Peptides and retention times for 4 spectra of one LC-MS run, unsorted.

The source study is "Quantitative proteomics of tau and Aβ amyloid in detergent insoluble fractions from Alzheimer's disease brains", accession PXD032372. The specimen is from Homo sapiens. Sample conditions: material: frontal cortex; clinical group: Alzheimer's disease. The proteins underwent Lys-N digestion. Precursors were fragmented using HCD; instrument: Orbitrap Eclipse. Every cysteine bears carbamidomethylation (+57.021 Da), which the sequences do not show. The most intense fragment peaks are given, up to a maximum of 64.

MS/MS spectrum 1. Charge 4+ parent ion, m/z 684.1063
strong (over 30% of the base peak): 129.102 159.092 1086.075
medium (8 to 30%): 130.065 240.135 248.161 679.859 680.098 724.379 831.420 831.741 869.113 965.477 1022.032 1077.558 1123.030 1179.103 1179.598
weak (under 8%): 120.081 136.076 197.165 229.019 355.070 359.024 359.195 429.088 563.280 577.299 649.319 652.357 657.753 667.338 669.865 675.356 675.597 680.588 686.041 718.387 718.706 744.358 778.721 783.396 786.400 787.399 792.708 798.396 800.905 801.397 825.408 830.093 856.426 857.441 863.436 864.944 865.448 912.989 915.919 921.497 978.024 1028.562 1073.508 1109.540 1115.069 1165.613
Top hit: KIVQEDRAVESRTTDLLTDWEKT (confidence 99%)
Interpreted peaks: 248.161 is y2, 563.280 is y4, 783.396 is y13^2, 798.396 is y20^3, 831.420 is y21^3, 869.113 is y22^3, 864.944 is b15^2, 921.497 is b16^2, 978.024 is b17^2, 652.357 is b17^3, 1028.562 is b18^2, 686.041 is b18^3, 1086.075 is b19^2, 724.379 is b19^3, 1179.103 is b20^2, 786.400 is b20^3, 359.195 is y3-H2O, 856.426 is b15-NH3^2, 912.989 is b16-NH3^2, 1077.558 is b19-NH3^2, 679.859 is prec-NH3^4, 159.092 is immonium W, 865.448 is b15^2 iso1, 1179.598 is b20^2 iso1
RT: 68.1 min

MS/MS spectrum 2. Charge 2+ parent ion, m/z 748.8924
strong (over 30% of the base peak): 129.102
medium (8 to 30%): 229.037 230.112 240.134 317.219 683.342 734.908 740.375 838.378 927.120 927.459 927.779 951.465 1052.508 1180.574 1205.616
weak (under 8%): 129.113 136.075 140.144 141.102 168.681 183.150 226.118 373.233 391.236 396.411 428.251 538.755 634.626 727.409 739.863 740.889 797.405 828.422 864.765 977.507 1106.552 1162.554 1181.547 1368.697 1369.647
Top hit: KYVECSALTQKGL (confidence 99%)
Interpreted peaks: 317.219 is y3, 977.507 is y9, 1106.552 is y10, 1205.616 is y11, 1368.697 is y12, 391.236 is b3, 838.378 is b7, 951.465 is b8, 1052.508 is b9, 1180.574 is b10, 683.342 is b12^2, 428.251 is y4-NH3, 1162.554 is b10-H2O, 740.375 is prec-NH3^2, 136.075 is immonium Y
RT: 44.7 min

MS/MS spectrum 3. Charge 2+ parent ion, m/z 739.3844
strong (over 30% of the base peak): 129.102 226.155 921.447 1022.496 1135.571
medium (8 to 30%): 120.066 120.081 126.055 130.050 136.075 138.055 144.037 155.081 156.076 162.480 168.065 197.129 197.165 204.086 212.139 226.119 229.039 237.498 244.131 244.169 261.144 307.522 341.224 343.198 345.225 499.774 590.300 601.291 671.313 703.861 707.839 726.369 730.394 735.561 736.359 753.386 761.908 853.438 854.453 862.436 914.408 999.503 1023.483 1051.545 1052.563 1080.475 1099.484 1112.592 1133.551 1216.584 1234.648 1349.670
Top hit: KDVLTGQEFDVRA (confidence 99%)
Interpreted peaks: 345.225 is y3, 736.359 is y6, 921.447 is y8, 1022.496 is y9, 1135.571 is y10, 1234.648 is y11, 1349.670 is y12, 244.131 is b2, 343.198 is b3, 1133.551 is b10, 590.300 is y5-NH3, 226.119 is b2-H2O, 853.438 is b8-H2O, 730.394 is prec-H2O^2, 120.081 is immonium F
RT: 56.2 min

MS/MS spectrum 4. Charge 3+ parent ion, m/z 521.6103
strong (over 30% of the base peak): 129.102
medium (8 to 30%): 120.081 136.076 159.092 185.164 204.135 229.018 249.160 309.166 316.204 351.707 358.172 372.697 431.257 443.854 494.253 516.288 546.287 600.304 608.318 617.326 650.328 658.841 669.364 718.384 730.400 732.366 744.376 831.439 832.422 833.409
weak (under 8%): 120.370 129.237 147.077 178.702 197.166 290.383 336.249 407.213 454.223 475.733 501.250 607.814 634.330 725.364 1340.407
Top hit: KKSASDLTWDNLKG (confidence 99%)
Interpreted peaks: 204.135 is y2, 431.257 is y4, 546.287 is y5, 732.366 is y6, 833.409 is y7, 129.102 is b2^2, 617.326 is b6, 309.166 is b6^2, 730.400 is b7, 358.172 is y6-NH3^2, 600.304 is b6-NH3, 159.092 is immonium W
RT: 41.0 min